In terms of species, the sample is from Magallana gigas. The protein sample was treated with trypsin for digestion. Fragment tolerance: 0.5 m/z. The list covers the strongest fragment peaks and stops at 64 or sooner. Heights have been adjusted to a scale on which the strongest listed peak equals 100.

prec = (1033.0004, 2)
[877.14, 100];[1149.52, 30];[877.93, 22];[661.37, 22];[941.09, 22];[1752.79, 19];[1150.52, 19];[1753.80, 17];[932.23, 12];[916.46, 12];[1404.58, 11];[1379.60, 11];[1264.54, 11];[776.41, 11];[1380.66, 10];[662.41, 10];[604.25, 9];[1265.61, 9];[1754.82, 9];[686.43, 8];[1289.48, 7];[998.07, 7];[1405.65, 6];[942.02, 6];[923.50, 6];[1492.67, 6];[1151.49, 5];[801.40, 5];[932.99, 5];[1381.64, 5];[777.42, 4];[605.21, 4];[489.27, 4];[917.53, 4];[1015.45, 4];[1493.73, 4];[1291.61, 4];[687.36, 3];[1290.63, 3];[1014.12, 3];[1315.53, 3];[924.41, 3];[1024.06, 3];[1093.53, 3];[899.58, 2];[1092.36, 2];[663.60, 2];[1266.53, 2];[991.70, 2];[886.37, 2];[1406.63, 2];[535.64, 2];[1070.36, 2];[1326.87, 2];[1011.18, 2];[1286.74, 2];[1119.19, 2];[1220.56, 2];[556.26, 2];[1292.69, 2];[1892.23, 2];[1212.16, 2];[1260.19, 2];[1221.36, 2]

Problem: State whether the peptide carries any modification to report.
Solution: Modifications to report: none.

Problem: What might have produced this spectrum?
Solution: AIQPYLDDPEFDPEFIR [99%]

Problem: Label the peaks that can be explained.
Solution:
661.37 → y5
776.41 → y6
923.50 → y7
1149.52 → y9
1264.54 → y10
1379.60 → y11
1492.67 → y12
1752.79 → y14
877.14 → y14^2
941.09 → y15^2
686.43 → b6
801.40 → b7
916.46 → b8
1289.48 → b11
1404.58 → b12
556.26 → b5-NH3
1024.06 → p-H2O^2
662.41 → y5 isotope
687.36 → b6 isotope
777.42 → y6 isotope
917.53 → b8 isotope
924.41 → y7 isotope
1150.52 → y9 isotope
1265.61 → y10 isotope
1290.63 → b11 isotope
1380.66 → y11 isotope
1405.65 → b12 isotope
1493.73 → y12 isotope
1753.80 → y14 isotope